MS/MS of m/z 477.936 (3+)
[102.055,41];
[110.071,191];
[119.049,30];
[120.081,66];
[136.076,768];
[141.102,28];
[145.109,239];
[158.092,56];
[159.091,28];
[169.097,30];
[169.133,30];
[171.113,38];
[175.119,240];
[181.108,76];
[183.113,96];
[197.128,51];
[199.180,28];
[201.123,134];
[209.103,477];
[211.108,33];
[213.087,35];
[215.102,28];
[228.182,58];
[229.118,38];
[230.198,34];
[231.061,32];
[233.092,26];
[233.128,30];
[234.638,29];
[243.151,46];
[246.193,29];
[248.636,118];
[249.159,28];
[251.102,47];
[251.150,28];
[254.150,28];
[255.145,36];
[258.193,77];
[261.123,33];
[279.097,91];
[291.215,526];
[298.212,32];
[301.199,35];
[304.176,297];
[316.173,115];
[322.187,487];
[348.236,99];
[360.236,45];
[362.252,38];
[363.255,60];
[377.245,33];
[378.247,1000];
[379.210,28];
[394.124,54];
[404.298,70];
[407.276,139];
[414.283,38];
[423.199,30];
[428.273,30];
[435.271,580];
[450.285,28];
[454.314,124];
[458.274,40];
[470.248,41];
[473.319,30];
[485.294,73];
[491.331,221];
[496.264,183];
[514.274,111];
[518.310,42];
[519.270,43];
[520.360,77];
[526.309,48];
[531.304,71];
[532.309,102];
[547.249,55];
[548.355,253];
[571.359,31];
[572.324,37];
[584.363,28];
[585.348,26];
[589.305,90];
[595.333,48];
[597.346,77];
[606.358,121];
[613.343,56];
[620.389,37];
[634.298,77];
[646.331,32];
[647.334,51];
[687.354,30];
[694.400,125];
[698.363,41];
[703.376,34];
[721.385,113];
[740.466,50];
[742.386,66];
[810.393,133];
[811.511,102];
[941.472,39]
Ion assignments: {"imm(H)": 110.071, "imm(Y)": 136.076, "cleaved tag": 145.109, "a2": 181.108, "LS-18 internal": 183.113, "LS internal": 201.123, "b2": 209.103, "DL internal": 229.118, "DD internal": 231.061, "YD-28 internal": 251.102, "YD internal": 279.097, "y1": 291.215, "ALI internal": 298.212, "b3-18": 304.176, "b3": 322.187, "y2-18": 360.236, "y2": 378.247, "YDD internal": 394.124, "a4": 407.276, "b4": 435.271, "y3-18": 473.319, "y3": 491.331, "a5": 520.360, "b5": 548.355, "y4": 606.358, "y5-18": 703.376, "y5": 721.385, "b8": 941.472}
Candidate peptides:
1) HALIIYDDLSK[iTRAQ4plex] 99%
Mods: an iTRAQ 4-plex tag on K11
Monoisotopic mass: 1430.7891 Da
Explained intensity: 61%
Cleavages seen: 9 of 10
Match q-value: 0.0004
Observed mass: 1430.786 Da
Order not fixed by the main ion series: H1-A2

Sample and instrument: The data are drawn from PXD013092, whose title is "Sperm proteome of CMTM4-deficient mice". Source organism: Mus musculus. Sample conditions: material: sperm; itraq mix: Cmtm4 knockout and wild type. The peptides result from digestion with trypsin. The measurements were made on Q Exactive.